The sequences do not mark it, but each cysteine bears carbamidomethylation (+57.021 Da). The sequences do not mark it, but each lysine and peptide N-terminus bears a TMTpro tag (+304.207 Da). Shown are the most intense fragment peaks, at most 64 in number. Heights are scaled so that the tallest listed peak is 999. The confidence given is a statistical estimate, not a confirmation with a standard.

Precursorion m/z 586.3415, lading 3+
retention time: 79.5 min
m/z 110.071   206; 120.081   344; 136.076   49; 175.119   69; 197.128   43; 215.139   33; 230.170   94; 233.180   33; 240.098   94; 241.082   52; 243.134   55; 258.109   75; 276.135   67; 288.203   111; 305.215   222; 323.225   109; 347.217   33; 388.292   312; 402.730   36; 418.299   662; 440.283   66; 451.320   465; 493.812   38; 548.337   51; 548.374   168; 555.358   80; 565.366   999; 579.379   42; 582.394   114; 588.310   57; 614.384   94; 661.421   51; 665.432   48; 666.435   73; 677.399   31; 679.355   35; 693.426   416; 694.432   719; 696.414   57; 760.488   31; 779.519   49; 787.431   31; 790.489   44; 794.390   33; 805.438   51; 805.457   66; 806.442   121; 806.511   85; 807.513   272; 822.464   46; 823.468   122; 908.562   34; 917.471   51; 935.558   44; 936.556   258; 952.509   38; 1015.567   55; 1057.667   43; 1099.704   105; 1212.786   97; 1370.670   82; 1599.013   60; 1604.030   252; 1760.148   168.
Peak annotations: 120.08 is F immonium; 305.22 is cleaved tag; 402.73 is y4-H2O^2; 418.30 is b1; 451.32 is y1; 548.34 is y2-NH3; 565.37 is b2; 588.31 is y7-NH3^2; 665.43 is a3; 693.43 is b3; 805.44 is y4-NH3; 806.51 is b4; 822.46 is y4; 935.56 is b5
Best hit: IFQLEQENK, probability 0.99
PTMs: only the fixed ones
Formula: C67[13C]14H131N15[15N]4O23
Calculated mass: 1756.0016 Da
Explained intensity: 41%
Species: Rattus norvegicus
Neutral mass: 1756.003 Da
Order taken from the database: Q6-N8

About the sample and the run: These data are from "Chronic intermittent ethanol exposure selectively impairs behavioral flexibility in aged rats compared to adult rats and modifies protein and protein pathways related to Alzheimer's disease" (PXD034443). Organism: Rattus norvegicus. Sample conditions: material: hippocampus; time: young adult (8 weeks old at start); tmt mix: ethanol gavage and water gavage rats; fraction: 9. Proteins were proteolysed with trypsin. Note that the instrument was Q Exactive HF.